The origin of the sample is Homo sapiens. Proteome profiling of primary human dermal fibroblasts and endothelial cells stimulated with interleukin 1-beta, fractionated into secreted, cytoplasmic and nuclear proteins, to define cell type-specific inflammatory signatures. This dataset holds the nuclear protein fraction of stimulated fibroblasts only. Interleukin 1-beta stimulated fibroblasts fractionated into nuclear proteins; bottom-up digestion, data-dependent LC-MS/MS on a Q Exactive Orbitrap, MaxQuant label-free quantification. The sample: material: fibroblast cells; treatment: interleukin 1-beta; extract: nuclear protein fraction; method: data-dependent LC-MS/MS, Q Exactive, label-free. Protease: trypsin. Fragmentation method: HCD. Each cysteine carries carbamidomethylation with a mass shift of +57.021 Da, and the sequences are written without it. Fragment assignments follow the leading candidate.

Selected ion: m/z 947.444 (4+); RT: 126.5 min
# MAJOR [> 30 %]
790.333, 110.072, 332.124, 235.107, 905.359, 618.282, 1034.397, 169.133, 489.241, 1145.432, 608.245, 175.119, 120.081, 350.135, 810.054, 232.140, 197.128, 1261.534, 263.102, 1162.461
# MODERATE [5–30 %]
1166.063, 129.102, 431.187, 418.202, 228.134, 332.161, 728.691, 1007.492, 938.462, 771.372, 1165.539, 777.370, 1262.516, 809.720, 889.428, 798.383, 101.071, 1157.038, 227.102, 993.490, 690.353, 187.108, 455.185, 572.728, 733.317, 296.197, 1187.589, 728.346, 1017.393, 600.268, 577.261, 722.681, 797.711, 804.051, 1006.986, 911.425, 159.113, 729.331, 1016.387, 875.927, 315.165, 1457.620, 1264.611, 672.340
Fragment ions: y1 (175.119); y2 (232.140); y4 (418.202); y5 (489.241); y6 (618.282); y7 (733.317); y8 (790.333); y9 (905.359); y10 (1034.397); y11 (1162.461); y12 (1261.534); y14 2+ (729.331); b2 (263.102); b3 (350.135); b5 (577.261); b6 (690.353); b16 2+ (938.462); b17 2+ (1006.986); b20 2+ (1165.539); b20 3+ (777.370); b21 3+ (809.720); y6-H2O (600.268); y10-H2O (1016.387); y10-NH3 (1017.393); y11-NH3 (1145.432); y11-H2O 2+ (572.728); b3-H2O (332.124); b4-H2O (431.187); b6-H2O (672.340); b20-NH3 2+ (1157.038); a2 (235.107); SV-CO internal (159.113); PV-CO internal (169.133); SV internal (187.108); PV internal (197.128); EP internal (227.102); VQ internal (228.134); PVV internal (296.197); SVQ internal (315.165); HSTE internal (455.185); immonium Q (101.071); immonium H (110.072); immonium F (120.081); b21 3+ 13C (810.054)
Candidates, best first:
1) DFSVQIKFPDREENAVHSTEPVVQEN(deam)GDEAGEGR - 0.99
Mods: deamidation on N26
Elemental formula: C160H244N46O61
Calculated monoisotopic mass: 3785.7405 Da
Share of listed intensity explained: 80%
Cleavages seen: 19 of 33
Organism: Homo sapiens
Neutral mass: 3785.747 Da
Stretches of unproven order: D1-F2, V4-Q5, K7-V16, S18-E20, G31-E32